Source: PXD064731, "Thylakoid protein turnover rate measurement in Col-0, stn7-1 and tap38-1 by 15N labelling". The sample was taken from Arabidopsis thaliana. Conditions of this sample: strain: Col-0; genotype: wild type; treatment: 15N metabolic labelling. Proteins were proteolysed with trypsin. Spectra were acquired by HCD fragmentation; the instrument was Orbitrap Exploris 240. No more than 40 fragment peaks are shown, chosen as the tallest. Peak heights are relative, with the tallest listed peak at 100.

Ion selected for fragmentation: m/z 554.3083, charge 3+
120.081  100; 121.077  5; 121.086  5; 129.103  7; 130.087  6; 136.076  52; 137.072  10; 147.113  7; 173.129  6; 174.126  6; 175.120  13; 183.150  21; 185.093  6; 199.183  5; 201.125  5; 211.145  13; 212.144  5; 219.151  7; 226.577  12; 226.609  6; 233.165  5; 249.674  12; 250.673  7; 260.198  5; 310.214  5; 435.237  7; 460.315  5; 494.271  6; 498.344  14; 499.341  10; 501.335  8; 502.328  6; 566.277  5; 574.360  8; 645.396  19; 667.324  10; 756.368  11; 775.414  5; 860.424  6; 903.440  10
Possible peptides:
1. SGLHVFDFLANSILK (confidence 0.99)
PTMs: none
Chemical formula: C78H121N19O21
Bond coverage: 8 of 14
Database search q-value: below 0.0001
Precursor neutral mass: 1659.903 Da
Residues whose order the peaks leave open: S1-V5, F6-D7, S12-I13
Fragment matches: y1 147.113, y2 260.198, y4 460.315, y5 574.360, y6 645.396, b5 494.271, b7 756.368, b8 903.440, y1-H2O 129.103, y1-NH3 130.087, imm. F 120.081, imm. F isotope 121.086